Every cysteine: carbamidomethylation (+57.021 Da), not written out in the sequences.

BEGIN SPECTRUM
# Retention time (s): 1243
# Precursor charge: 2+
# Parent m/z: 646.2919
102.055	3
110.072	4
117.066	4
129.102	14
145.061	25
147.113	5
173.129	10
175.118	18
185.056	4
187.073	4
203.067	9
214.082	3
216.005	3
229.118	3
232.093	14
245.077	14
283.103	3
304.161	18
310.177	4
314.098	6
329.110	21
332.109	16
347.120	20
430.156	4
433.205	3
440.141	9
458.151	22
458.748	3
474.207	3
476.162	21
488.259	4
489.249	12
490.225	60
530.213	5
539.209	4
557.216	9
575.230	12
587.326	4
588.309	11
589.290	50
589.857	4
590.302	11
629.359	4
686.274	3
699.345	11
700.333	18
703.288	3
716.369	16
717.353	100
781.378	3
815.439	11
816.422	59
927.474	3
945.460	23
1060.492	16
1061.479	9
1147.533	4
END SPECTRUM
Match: SGSDEVQVGQ(deam)Q(deam)R [0.99]
Modified residues: deamidation on Q10 and deamidation on Q11; Calculated mass: 1290.5688 Da; Precursor error: +0.4 ppm; Source protein: Complement C3 (C3, P01024); Protein positions: 1571-1582; Taxon: Homo sapiens; Residues whose order the peaks leave open: S1-G2
Matched peaks:
mz,ion
175.118,y1
304.161,y2
433.205,y3
490.225,y4
589.290,y5
717.353,y6
816.422,y7
945.460,y8
1060.492,y9
1147.533,y10
145.061,b2
232.093,b3
347.120,b4
476.162,b5
575.230,b6
703.288,b7
700.333,y6-NH3
214.082,b3-H2O
329.110,b4-H2O
458.151,b5-H2O
557.216,b6-H2O
117.066,a2
185.056,int(SD-H2O)
187.073,int(GQ(deam))
203.067,int(SD)
229.118,int(EV)
245.077,int(DE)
314.098,int(SDE-H2O)
332.109,int(SDE)
102.055,E immonium

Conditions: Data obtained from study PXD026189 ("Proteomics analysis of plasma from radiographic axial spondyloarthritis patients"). Organism: Homo sapiens. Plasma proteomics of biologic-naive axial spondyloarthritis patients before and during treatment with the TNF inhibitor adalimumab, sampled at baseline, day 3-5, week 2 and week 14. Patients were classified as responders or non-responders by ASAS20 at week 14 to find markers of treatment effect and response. Conditions of this sample: material: depleted plasma; treatment: adalimumab; clinical group: axial spondyloarthritis, non-responder. The protease used was trypsin. Instrument = Q Exactive HF.